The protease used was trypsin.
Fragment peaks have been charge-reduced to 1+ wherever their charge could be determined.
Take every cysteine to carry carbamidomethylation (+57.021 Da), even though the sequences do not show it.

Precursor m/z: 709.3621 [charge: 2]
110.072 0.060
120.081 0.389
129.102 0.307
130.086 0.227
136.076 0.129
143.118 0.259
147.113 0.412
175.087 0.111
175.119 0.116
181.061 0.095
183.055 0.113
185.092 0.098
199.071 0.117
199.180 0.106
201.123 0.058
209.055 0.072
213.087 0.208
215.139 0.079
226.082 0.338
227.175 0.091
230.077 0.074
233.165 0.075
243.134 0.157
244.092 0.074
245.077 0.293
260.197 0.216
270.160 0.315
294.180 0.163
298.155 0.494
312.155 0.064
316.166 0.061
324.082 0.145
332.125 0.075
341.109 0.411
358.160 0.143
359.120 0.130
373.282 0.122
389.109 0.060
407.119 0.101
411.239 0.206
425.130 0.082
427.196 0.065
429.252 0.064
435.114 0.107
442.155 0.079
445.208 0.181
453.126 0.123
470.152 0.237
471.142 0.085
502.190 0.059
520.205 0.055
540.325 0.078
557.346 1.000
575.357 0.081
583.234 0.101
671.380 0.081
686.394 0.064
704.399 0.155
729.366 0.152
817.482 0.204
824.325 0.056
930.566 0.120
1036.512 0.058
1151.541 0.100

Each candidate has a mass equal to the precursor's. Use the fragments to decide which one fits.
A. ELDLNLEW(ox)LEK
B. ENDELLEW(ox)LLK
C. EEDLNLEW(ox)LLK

Final answer: B, ENDELLEW(ox)LLK.

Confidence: 90%
Identified fragments:
557.346  y4-18
147.113  y1
341.109  b3-18
226.082  b2-18
129.102  y1-18
470.152  b4-18
130.086  y1-17
260.197  y2
817.482  y6
445.208  LEW(ox) internal
704.399  y5
358.160  DEL internal
359.120  b3
373.282  y3
930.566  y7
583.234  b5-18
575.357  y4
244.092  b2
427.196  LEW(ox)-18 internal
686.394  y5-18
429.252  W(ox)LL internal